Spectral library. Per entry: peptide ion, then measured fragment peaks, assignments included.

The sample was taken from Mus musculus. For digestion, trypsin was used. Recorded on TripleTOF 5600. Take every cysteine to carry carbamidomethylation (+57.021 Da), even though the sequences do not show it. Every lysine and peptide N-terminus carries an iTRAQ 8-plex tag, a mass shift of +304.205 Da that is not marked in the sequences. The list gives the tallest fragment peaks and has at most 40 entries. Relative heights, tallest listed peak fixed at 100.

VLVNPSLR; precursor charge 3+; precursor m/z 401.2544
<peaks>
112.087;8.28 imm(R-NH3)
141.093;10.40
143.101;19.35
145.104;22.90
147.109;8.02
158.092;11.60 y(1)-NH3
160.087;36.52
162.093;10.10
166.099;7.11
167.083;10.31 internal-PS-H2O
171.058;8.61
173.126;9.48
175.118;46.56 y(1)
185.092;11.62 internal-PS
195.075;8.29
201.126;7.57
201.182;13.37
212.101;11.28 internal-NP
281.123;7.67
288.206;7.67
304.226;8.93
305.208;21.35
305.210;28.49 tag ion
374.228;7.48
375.234;12.48 y(3)
376.284;20.50 a(1)
404.278;100.00 b(1)
418.290;10.93
455.261;14.53 y(4)-NH3
472.287;51.90 y(4)
485.284;13.92
487.308;11.49
505.324;10.89
517.365;41.55 b(2)
569.301;10.34 y(5)-NH3
582.336;8.34
583.338;8.95
586.330;32.64 y(5)
597.294;7.34
685.398;8.87 y(6)
</peaks>
Confidence: almost certain, 99%

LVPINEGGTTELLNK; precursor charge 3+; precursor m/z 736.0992
<peaks>
110.068;10.75
136.076;11.90
141.093;14.11
143.096;10.99
145.101;12.55
145.109;14.18
160.087;32.57
162.092;17.30
171.066;13.24
183.148;15.62
201.181;35.38
203.183;13.33
219.189;18.86
219.203;10.91
221.192;14.89
255.086;11.71
305.210;18.08 tag ion
323.221;10.91
325.185;10.55 internal-PIN
330.154;14.81
371.231;12.55
404.271;18.01
418.295;63.67 b(1)
451.316;47.14 y(1)
489.358;11.91
489.380;11.13
491.308;16.37
517.363;100.00 b(2)
548.320;12.90
565.358;38.57 y(2)
569.841;11.69
628.366;15.66
628.372;33.98
678.443;29.15 y(3)
727.494;14.11 b(4)
791.529;12.47 y(4)
841.547;18.70 b(5)
911.561;28.37
970.590;14.81 b(6)
1237.734;14.66
</peaks>
Confidence: almost certain, 99%